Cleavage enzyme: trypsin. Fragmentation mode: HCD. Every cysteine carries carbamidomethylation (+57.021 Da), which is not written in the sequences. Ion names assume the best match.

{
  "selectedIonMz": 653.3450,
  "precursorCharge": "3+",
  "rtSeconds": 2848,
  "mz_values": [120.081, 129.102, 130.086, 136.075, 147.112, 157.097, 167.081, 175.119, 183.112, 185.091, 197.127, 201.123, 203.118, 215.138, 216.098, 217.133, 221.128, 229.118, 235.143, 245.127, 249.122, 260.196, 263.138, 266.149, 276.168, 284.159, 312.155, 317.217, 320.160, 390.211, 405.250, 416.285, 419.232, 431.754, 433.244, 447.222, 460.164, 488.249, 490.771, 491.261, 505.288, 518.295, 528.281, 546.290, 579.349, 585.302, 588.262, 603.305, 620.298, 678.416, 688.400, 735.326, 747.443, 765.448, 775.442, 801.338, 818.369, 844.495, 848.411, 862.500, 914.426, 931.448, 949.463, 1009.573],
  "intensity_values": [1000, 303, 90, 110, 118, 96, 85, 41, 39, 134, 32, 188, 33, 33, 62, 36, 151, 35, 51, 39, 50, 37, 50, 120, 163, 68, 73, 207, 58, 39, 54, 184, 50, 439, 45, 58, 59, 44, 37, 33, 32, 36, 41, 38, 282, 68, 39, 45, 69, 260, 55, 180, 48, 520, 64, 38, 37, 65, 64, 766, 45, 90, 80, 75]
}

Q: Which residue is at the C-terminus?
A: Lysine, symbol K.

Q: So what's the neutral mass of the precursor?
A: 1957.013 Da = 3 × (m/z − 1.00728).

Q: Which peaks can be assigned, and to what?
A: y1 at 147.11 | y2 at 260.20 | y3 at 317.22 | y4 at 416.29 | y5 at 579.35 | y6 at 678.42 | y7 at 765.45 | y8 at 862.50 | y8++ at 431.75 | y9 at 1009.57 | y9++ at 505.29 | b2 at 276.17 | b3 at 390.21 | b4 at 491.26 | b5 at 620.30 | b6 at 735.33 | b7 at 848.41 | b8 at 949.46 | y1-H2O at 129.10 | y1-NH3 at 130.09 | y7-H2O at 747.44 | y8-H2O at 844.50 | b8-H2O at 931.45 | int VG at 157.10 | int PS-H2O at 167.08 | int PS at 185.09 | int IT-H2O at 197.13 | int DI-CO at 201.12 | int IT at 215.14 | int NT at 216.10 | int FP-CO at 217.13 | int TF-CO at 221.13 | int DI at 229.12 | int VY-CO at 235.14 | int FP at 245.13 | int TF at 249.12 | int VY at 263.14 | int PSV-H2O at 266.15 | int PSV at 284.16 | int YVG at 320.16 | int YVGL at 433.24 | int PSVY at 447.22 | int NTED at 460.16 | int PSVYV at 546.29 | Imm-F at 120.08 | Imm-Y at 136.08

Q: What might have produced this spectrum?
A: FKNTEDITFPSVYVGLK
How sure: confident, 99%

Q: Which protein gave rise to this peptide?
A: Tripartite motif-containing protein 16 (TRIM16, O95361), residues 288 to 304.

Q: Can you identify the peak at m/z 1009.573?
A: The annotation at m/z 1009.573 is y9, which stands for the last 9 residues (FPSVYVGLK), charge 1+.

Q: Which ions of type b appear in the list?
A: b2, b3, b4, b5, b6, b7 and b8.